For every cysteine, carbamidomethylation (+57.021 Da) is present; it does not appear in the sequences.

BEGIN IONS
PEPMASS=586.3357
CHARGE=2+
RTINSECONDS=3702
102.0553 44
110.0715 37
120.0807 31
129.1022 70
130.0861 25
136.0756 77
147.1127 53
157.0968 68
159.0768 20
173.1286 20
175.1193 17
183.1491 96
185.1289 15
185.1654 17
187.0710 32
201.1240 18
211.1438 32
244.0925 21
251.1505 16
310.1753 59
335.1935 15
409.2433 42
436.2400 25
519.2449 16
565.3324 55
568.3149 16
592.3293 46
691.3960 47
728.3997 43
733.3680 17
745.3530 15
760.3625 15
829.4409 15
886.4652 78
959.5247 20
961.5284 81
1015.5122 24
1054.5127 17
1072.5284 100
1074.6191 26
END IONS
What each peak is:
- 183.15: a2
- 961.53: y10
- 129.10: y1-H2O
- 147.11: y1
- 691.40: y7
- 592.33: y6
- 211.14: b2
- 1074.62: y11
- 436.24: y4
- 130.09: y1-NH3
- 335.19: y3
Ranking:
* PLGNVVGVTSTK, probability 0.99
Precursor error: -3.4 ppm
Share of listed intensity explained: 35%
Bonds covered: 7 of 11
Observed mass: 1170.657 Da
Specificity: one end was not made by the enzyme
Order not fixed by the main ion series: G3-V5, G7-V8, S10-T11

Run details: Enzymatic digestion was performed using trypsin. Fragment ions were generated by HCD.